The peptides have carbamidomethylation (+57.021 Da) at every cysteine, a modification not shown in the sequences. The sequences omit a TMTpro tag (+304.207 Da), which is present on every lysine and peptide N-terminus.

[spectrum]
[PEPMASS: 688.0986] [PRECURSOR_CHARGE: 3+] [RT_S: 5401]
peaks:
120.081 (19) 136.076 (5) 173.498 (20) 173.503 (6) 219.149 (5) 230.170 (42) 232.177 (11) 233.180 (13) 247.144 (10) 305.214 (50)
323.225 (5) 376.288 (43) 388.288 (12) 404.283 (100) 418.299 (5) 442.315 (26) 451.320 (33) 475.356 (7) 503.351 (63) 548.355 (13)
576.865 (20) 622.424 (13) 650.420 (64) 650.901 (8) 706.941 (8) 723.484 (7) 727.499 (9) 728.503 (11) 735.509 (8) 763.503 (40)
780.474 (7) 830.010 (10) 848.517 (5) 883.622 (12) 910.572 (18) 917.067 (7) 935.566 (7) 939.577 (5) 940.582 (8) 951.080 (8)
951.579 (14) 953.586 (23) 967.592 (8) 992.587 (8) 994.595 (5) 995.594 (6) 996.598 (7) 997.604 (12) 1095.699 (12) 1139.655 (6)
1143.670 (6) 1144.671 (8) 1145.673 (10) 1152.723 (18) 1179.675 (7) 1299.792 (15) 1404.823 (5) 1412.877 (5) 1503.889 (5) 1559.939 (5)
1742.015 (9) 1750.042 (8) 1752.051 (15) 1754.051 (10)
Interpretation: VVFIFGPDKK
Reliability: 99%
Elemental formula: C81[13C]21H163N15[15N]6O22
Precursor mass error: -3.3 ppm
Intensity explained: 65%
Bond coverage: 8 of 9
Source protein: Peroxiredoxin-6 (Prdx6, O35244)
Residues: 133-142
Measured neutral mass: 2061.274 Da
Residues whose order the peaks leave open: P7-D8
Ions assigned: immonium F at 120.081 | int. VF-CO at 219.149 | int. VF at 247.144 | tag ion at 305.214 | a1 at 376.288 | b1 at 404.283 | y2^2+ at 442.315 | y1 at 451.320 | a2 at 475.356 | b2 at 503.351 | y4^2+ at 548.355 | y5^2+ at 576.865 | a3 at 622.424 | b3 at 650.420 | y7^2+ at 706.941 | a4 at 735.509 | b4 at 763.503 | y8^2+ at 780.474 | y9^2+ at 830.010 | y2 at 883.622 | b5 at 910.572 | b6 at 967.592 | y4 at 1095.699 | y5 at 1152.723 | b8 at 1179.675 | y6 at 1299.792 | y7 at 1412.877 | y8 at 1559.939

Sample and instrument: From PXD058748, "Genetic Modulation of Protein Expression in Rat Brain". This one is from Rattus norvegicus. Conditions of this sample: material: whole brain. Proteolysis was carried out with trypsin. Note that the data were acquired on Orbitrap Fusion with HCD fragmentation.